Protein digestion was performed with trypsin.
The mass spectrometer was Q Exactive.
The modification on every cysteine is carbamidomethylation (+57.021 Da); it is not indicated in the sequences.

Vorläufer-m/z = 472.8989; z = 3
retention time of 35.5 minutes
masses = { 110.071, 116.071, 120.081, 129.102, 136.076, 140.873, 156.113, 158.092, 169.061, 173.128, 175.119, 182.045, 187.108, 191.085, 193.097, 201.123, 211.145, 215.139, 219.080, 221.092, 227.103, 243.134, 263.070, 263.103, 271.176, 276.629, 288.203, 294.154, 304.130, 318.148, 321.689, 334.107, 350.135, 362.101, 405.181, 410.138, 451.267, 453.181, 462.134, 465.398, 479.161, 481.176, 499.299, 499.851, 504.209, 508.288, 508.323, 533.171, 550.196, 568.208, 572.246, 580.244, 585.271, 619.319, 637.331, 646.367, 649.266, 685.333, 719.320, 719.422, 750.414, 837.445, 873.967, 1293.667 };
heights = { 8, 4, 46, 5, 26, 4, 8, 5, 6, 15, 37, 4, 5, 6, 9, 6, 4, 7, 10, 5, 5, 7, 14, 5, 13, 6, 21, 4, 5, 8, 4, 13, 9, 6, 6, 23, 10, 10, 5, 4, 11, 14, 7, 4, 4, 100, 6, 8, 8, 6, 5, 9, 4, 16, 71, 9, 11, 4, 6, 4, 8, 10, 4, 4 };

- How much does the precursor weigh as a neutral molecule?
  Neutral mass: 1415.675 Da; formula: (m/z − 1.00728) × 3.

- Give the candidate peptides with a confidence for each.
  FDM[+15.9949]AVSLEGYLR
Est. probability: 0.99
Lower-ranked matches: none in contention

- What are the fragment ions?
  imm F	120.081
imm Y	136.076
y1-NH3	158.092
internal SL-CO	173.128
y1	175.119
internal VS	187.108
internal M[+15.9949]A-CO	191.085
internal GY-CO	193.097
internal SL	201.123
internal LE-CO	215.139
internal M[+15.9949]A	219.080
internal GY	221.092
internal LE	243.134
internal DM[+15.9949]	263.070
b2	263.103
y2-NH3	271.176
y2	288.203
internal M[+15.9949]AV	318.148
internal DM[+15.9949]A	334.107
internal EGY	350.135
internal M[+15.9949]AVS	405.181
b3	410.138
y3	451.267
a4	453.181
b4	481.176
y4	508.288
b5	580.244
y5-H2O	619.319
y5	637.331
b6-H2O	649.266
y6	750.414
y7	837.445

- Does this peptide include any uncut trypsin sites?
  No, none.

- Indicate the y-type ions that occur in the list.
  y1, y2, y3, y4, y5, y6 and y7.